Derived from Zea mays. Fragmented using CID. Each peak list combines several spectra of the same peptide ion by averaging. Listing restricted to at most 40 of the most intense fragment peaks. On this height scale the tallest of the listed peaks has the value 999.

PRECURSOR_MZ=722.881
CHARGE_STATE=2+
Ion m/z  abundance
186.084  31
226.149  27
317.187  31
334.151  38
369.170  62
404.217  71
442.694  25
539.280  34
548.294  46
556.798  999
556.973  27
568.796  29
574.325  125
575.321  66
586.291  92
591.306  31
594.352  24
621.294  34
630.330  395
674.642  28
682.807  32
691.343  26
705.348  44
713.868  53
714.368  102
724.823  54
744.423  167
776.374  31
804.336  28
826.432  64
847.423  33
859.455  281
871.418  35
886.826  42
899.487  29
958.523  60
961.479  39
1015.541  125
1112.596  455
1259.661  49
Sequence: GQFPGVN[Deamidated]GLGISAAR
Probability: 0.99
Lower-ranked matches: n/a
Calculated monoisotopic mass: 1443.7470 Da
Annotation: 556.798 is y12^2+; 1112.596 is y12; 630.330 is y13^2+; 859.455 is y9; 744.423 is y8; 574.325 is y6; 1015.541 is y11; 714.368 is prec-17^2+; 586.291 is b6; 404.217 is y4; 575.321 is y6 M+1; 369.170 is internal-PGVN[Deamidated]; 958.523 is y10; 713.868 is prec-18^2+; 1259.661 is y13; 548.294 is y12-17^2+; 871.418 is b9; 539.280 is internal-PGVN[Deamidated]GL; 317.187 is y3; 186.084 is b2